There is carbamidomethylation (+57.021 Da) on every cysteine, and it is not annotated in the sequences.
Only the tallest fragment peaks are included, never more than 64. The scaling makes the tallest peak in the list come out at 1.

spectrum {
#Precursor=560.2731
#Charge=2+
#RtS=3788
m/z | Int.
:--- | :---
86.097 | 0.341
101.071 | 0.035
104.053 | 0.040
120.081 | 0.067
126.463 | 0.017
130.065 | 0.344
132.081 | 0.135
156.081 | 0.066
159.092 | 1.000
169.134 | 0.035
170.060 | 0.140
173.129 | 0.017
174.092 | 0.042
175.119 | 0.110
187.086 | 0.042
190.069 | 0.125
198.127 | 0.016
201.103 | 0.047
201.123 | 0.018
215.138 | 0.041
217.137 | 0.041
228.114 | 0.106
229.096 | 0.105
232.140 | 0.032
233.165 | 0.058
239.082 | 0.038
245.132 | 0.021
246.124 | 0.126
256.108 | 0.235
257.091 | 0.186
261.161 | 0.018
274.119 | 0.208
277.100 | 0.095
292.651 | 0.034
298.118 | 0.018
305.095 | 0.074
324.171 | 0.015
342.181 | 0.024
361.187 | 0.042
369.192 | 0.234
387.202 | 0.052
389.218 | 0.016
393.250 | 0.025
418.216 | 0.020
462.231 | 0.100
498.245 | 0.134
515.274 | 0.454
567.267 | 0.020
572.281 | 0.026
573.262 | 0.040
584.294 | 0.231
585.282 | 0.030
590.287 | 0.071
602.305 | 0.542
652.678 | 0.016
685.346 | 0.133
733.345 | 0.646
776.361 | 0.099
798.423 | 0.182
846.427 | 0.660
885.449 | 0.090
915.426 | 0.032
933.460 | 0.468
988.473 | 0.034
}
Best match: WSLMSPGWR
Estimated probability: 99%
Calculated mass: 1118.5331 Da | Intensity explained: 67% | Bonds covered: 7 of 8 | Source protein: Glycylpeptide N-tetradecanoyltransferase (SMACR_07452, A0A8S8ZCQ8) | Residues: 246-254 | Observed mass: 1118.532 Da
Annotated peaks: 86.097 imm L/I | 104.053 imm M | 159.092 imm W | 173.129 internal SL-CO | 175.119 y1+ | 201.123 internal SL | 217.137 internal LM-CO | 245.132 internal LM | 246.124 a2+ | 256.108 b2-H2O+ | 274.119 b2+ | 292.651 y5-H2O++ | 369.192 b3-H2O+ | 387.202 b3+ | 418.216 y3+ | 498.245 y4-NH3+ | 515.274 y4+ | 584.294 y5-H2O+ | 585.282 y5-NH3+ | 602.305 y5+ | 733.345 y6+ | 846.427 y7+ | 933.460 y8+

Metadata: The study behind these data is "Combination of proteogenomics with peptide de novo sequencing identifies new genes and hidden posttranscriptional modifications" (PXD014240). The sample was taken from Sordaria macrospora. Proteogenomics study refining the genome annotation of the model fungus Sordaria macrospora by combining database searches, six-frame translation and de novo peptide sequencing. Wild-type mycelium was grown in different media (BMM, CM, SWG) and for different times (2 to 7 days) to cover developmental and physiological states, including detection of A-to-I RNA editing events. Experimental condition: strain: R19027 (wild type); genotype: wild type; genome: PRJNA391581; material: mycelium; time: 7 days; medium: BMM liquid medium; method: trypsin digestion, pH 8. The proteins underwent trypsin digestion.